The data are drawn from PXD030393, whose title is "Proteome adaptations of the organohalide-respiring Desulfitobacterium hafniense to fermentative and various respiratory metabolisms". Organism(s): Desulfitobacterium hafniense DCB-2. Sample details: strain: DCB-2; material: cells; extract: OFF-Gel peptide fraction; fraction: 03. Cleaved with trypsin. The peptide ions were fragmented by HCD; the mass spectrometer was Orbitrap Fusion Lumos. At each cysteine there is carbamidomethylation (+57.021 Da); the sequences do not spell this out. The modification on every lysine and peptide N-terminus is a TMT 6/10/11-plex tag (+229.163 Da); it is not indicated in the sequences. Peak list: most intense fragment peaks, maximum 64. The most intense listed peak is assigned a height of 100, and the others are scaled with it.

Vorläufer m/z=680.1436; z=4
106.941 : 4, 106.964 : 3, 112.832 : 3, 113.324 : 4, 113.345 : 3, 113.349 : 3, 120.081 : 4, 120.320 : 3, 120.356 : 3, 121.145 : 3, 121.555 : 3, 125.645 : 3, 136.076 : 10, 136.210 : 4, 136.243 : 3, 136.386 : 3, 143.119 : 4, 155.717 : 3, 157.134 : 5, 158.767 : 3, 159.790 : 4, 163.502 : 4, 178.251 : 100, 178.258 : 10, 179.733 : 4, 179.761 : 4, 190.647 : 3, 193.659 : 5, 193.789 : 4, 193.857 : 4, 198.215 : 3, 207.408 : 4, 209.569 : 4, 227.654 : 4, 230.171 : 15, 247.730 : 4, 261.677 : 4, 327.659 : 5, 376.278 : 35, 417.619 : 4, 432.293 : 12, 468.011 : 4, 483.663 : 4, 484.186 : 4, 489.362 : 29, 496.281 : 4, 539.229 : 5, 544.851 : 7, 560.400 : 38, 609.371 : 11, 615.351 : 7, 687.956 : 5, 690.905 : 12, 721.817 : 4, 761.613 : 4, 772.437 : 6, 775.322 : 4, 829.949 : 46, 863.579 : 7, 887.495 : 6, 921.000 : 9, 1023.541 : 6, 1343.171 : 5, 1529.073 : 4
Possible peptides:
  YLKPQEYYDLSEGIALK	99%
Chemical formula: C119[13C]12H204N23[15N]3O35; Theoretical neutral mass: 2716.5296 Da; Intensity explained: 44%; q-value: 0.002; From protein: GTP diphosphokinase (Dhaf_3609, B8FQT9); Taxon: Desulfitobacterium hafniense
Peak assignments: 376.28 -> y1 | 489.36 -> y2 | 560.40 -> y3 | 863.58 -> b3 | 432.29 -> b3++ | 544.85 -> b5++ | 609.37 -> b6++ | 690.91 -> b7++ | 772.44 -> b8++ | 829.95 -> b9++ | 921.00 -> b11-H2O++ | 136.08 -> Y immonium | 230.17 -> tag ion